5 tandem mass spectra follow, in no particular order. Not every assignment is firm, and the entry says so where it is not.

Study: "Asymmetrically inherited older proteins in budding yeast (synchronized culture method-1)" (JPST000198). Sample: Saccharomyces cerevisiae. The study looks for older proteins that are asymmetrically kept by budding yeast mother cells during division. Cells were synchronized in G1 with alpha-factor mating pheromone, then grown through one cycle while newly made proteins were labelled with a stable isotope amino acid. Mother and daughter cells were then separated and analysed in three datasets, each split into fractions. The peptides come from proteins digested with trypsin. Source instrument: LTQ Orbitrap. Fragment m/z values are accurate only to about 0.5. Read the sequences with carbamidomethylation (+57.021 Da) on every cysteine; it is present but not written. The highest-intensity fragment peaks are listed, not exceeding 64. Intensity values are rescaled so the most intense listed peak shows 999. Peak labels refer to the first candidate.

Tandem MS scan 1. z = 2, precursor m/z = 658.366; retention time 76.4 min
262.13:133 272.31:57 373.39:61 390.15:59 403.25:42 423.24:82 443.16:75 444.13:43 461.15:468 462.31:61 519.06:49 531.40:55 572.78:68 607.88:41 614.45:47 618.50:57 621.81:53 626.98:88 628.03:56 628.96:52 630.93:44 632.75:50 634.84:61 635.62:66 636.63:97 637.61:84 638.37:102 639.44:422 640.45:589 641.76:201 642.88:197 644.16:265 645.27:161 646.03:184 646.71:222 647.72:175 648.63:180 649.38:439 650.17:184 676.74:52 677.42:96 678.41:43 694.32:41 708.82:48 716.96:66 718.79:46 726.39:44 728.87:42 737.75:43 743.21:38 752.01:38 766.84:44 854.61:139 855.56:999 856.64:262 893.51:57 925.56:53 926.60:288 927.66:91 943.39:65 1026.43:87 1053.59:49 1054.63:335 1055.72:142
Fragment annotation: 262.13 y2, 390.15 y3, 461.15 y4, 855.56 b8, 926.60 b9, 1054.63 b10, 649.38 parent-H2O^2, 462.31 y4 isotope, 856.64 b8 isotope, 927.66 b9 isotope, 1055.72 b10 isotope
Best candidate: IIAENTNVAKDK
Confidence in the match: leaning, 65%

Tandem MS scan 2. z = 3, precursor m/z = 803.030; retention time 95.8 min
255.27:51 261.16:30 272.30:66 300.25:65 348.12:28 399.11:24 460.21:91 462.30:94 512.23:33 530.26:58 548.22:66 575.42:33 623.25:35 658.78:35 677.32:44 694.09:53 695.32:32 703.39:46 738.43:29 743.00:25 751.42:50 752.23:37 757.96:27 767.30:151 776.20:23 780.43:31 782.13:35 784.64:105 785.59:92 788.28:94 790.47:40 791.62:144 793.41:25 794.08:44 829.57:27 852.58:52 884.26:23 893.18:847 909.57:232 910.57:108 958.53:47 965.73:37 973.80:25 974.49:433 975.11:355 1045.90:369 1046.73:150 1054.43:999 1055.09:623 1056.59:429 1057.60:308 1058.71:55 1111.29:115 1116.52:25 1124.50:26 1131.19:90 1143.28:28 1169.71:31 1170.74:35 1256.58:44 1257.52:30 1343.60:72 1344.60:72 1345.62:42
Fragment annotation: 462.30 y4, 829.57 y7, 958.53 y8, 694.09 y12^2, 751.42 y13^2, 893.18 y15^2, 974.49 y16^2, 1054.43 y17^2, 1111.29 y18^2, 300.25 b2, 460.21 b3, 623.25 b4, 1131.19 b18^2, 272.30 a2
Best candidate: WLCYPWDAEDIEEHTMLAK
Confidence in the match: confident, 99%
Intensity explained: 40%
Bonds covered: 10 of 18
From protein: Xanthine phosphoribosyltransferase 1 (XPT1, P47165)
Species: Saccharomyces cerevisiae

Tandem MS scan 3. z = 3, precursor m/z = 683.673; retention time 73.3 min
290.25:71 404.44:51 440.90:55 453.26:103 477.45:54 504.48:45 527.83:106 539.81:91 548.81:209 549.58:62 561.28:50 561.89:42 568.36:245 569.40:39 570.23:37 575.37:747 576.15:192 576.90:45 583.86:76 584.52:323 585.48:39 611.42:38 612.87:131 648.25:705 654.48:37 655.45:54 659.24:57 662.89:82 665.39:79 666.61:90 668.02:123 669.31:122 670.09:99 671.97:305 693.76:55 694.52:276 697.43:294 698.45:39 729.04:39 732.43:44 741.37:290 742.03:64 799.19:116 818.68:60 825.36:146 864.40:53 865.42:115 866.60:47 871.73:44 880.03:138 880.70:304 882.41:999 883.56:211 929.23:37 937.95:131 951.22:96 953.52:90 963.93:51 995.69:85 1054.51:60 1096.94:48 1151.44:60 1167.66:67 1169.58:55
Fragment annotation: 583.86 y11^2, 741.37 y14^2, 799.19 y15^2, 453.26 b4, 568.36 b5, 697.43 b6, 937.95 b18^2, 668.02 y13-H2O^2, 865.42 b8-H2O, 569.40 b5 isotope, 698.45 b6 isotope, 866.60 b8-H2O isotope
Best candidate: IIILDEADSM(ox)TADAQSALR
Confidence in the match: leaning, 75%

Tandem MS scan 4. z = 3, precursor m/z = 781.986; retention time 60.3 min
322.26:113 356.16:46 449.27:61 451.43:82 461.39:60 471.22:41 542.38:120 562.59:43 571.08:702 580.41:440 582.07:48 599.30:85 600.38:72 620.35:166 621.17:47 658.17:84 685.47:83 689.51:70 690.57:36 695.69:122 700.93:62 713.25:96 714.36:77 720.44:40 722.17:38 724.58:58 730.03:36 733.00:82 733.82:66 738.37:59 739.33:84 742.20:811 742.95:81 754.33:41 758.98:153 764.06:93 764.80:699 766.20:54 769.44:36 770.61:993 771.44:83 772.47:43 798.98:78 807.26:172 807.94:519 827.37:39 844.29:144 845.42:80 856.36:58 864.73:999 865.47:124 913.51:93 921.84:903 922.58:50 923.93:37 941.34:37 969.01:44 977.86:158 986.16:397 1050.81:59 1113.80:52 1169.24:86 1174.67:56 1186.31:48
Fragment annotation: 542.38 y9^2, 571.08 y10^2, 620.35 y11^2, 742.20 y13^2, 807.26 y14^2, 864.73 y15^2, 921.84 y16^2, 986.16 y17^2, 739.33 y19^3, 770.61 b13^2, 941.34 b17^2, 356.16 b3-H2O, 599.30 b5-H2O, 844.29 b7-H2O, 713.25 b6-H2O or b12^2, 733.00 y13-H2O^2 or y19-H2O^3, 845.42 b7-H2O isotope
Best candidate: EDEENNMNEVGYDDIGGCRK
Confidence in the match: confident, 99%
Intensity explained: 56%
Bonds covered: 11 of 19
From protein: Cell division control protein 48 (CDC48, P25694)
Species: Saccharomyces cerevisiae

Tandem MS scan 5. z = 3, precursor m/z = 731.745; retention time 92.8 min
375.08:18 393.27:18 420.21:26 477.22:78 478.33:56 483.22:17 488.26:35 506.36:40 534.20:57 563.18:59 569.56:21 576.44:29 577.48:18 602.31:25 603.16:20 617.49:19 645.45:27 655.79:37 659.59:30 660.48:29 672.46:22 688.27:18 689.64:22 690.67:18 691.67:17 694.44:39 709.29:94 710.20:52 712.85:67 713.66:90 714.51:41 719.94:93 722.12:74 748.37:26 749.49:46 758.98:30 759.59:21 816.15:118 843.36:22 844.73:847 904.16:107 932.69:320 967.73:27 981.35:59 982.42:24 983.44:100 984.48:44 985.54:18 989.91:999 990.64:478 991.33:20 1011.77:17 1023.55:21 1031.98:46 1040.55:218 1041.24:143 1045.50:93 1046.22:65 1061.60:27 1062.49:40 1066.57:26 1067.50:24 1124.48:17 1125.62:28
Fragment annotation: none made
Best candidate: no confident match